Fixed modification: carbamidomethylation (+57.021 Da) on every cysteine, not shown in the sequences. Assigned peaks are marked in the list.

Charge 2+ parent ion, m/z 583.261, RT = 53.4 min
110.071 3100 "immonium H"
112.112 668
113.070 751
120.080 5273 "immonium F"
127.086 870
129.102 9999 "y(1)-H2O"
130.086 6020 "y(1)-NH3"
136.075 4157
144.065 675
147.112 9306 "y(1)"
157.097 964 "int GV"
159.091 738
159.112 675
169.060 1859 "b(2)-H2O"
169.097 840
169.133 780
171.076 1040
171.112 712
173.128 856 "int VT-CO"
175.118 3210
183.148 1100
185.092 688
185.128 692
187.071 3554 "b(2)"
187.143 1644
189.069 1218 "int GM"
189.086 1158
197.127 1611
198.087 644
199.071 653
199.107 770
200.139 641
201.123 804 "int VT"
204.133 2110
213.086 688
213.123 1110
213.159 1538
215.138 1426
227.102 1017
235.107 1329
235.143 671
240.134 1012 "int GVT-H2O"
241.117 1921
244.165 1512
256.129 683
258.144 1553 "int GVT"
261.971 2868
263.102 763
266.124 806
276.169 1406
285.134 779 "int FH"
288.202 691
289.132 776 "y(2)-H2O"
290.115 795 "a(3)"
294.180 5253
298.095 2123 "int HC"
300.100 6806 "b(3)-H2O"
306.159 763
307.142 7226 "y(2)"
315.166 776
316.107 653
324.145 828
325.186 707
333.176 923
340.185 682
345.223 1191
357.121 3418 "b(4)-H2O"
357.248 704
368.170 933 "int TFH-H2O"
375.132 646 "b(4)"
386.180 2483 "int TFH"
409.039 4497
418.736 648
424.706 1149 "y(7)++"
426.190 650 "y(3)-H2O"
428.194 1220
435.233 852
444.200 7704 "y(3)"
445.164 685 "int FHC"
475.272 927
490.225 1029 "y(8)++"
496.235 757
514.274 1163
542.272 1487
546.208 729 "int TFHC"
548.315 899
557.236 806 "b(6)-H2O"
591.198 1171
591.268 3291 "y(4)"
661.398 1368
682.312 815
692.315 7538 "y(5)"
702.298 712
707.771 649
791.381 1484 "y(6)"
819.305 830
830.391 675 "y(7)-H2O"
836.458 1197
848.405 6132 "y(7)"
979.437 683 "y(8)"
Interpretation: EGMGVTFHCK
Confidence in the match: secure
Mods: only the fixed ones; Monoisotopic mass: 1164.5056 Da; Matched intensity: 57%; Backbone bonds with an ion: 8 of 9; Protein: Titin (TTN, Q8WZ42); Order not fixed by the main ion series: E1-G2

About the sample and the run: Organism of origin: Homo sapiens. Experimental condition: clinical group: histologically normal; time: adult; material: heart; extract: SDS-PAGE gel protein fractionation; method: gel fractionation, LTQ Orbitrap Elite; fraction: 03. Fragment ions were generated by HCD.